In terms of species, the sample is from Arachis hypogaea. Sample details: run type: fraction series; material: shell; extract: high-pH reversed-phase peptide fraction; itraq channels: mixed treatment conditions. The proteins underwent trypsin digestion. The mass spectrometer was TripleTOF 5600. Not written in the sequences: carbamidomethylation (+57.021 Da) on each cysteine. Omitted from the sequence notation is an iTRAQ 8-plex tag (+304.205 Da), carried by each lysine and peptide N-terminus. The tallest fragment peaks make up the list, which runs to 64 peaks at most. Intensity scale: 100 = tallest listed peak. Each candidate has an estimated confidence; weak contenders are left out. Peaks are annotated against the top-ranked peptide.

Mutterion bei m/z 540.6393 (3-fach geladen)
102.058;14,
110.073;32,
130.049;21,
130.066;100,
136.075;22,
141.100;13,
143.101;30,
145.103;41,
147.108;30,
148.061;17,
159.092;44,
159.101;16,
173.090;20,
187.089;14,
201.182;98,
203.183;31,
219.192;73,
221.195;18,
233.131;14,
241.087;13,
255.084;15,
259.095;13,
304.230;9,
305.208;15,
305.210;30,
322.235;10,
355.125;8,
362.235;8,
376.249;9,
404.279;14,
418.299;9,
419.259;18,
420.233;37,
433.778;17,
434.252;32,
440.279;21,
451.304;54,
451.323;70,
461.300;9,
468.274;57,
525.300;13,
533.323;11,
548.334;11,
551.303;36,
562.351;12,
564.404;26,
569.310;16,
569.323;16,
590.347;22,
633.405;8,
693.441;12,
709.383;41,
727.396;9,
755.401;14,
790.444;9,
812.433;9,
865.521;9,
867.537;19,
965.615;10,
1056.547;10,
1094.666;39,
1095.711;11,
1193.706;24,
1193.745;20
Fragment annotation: 451.32 y1 +K, 564.40 y2 +I, 693.44 y3 +E, 865.52 y5 +TA, 468.27 b1 +Y, 569.32 b2 +T, 755.40 b3 +W, 1056.55 b6 +TAE, 551.30 b2-H2O, 440.28 a1, 727.40 a3, 136.08 immonium Y, 159.09 immonium W, 305.21 tag ion
Best candidate: YTWTAEIK (0.98)
Elemental formula: C62[13C]14H118N16[15N]2O20
Monoisotopic mass: 1618.9180 Da
Precursor mass error: -13.5 ppm
Matched intensity: 25%
Measured neutral mass: 1618.896 Da
Order not fixed by the main ion series: T4-A5